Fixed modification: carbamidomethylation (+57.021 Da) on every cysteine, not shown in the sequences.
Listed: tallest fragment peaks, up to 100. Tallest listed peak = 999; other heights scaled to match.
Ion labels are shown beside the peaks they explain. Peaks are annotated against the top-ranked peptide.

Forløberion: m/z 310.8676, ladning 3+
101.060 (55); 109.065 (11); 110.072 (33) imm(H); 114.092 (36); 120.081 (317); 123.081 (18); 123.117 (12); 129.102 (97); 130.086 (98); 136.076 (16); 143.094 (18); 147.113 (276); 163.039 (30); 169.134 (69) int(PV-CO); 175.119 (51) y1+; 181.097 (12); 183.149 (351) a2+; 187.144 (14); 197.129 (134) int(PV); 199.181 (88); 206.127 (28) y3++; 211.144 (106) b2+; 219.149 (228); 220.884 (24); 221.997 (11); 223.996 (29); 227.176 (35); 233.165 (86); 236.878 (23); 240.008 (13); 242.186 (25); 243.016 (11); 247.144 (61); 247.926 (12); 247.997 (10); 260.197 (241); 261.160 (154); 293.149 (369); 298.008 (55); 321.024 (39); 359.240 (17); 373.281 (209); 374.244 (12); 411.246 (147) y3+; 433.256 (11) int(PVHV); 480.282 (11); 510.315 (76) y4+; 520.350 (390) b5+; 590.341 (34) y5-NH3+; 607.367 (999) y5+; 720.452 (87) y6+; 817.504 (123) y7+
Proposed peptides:
  LPLPVHVR (very high, 99%)
Mods: none; Elemental formula: C44H75N13O9; Precursor mass error: -0.1 ppm; Intensity explained: 49%; Backbone bonds with an ion: 6 of 7; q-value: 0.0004; Neutral mass: 929.581 Da; Order not shown by the fragments: H6-V7

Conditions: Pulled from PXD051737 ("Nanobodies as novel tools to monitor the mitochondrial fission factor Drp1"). Biological source: Homo sapiens. The sample: strain: HEK293; material: cell lysate pull-down (bound fraction); extract: nanotrap immunoprecipitation. Proteolysis: trypsin. Which instrument? Q Exactive HF. Where isotope peaks gave a fragment's charge, it was converted to its singly charged m/z.